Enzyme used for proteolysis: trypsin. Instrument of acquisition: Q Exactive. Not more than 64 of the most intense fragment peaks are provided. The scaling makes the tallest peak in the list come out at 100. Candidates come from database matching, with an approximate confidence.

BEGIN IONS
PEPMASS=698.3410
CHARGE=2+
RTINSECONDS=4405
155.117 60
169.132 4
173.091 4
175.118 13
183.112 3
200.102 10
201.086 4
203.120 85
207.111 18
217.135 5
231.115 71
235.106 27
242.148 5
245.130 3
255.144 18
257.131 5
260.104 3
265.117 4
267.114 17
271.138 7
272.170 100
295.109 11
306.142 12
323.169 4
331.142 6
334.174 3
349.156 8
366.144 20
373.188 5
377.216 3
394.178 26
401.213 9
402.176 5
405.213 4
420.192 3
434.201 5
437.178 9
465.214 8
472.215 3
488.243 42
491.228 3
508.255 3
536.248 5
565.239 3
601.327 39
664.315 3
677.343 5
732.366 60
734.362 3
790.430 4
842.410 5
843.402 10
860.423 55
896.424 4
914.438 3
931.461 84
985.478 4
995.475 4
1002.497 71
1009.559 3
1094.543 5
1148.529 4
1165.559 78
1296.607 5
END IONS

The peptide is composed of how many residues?
It contains 12 residues.

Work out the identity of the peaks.
175.118  y_1 +R
272.170  y_2 +P
860.423  y_7
931.461  y_8 +A
1002.497  y_9 +A
1165.559  y_10 +Y
1296.607  y_11 +M
231.115  b_2 +VM
394.178  b_3 +Y
465.214  b_4 +A
536.248  b_5 +A
255.144  y_2-17
842.410  y_7-18
843.402  y_7-17
914.438  y_8-17
985.478  y_9-17
1148.529  y_10-17
203.120  a_2
508.255  a_5
173.091  internal-AE-28
201.086  internal-AE
207.111  internal-YA-28
217.135  internal-ML-28
235.106  internal-YA
245.130  internal-ML
267.114  internal-MY-28
295.109  internal-MY
306.142  internal-YAA
366.144  internal-MYA

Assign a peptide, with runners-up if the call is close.
1) VMYAAEMLSQPR: confident

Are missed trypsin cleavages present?
No missed cleavages.

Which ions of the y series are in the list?
y1, y2, y7, y8, y9, y10 and y11.

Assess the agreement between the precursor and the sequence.
The error is -0.9 ppm relative to the theoretical m/z of 698.3416.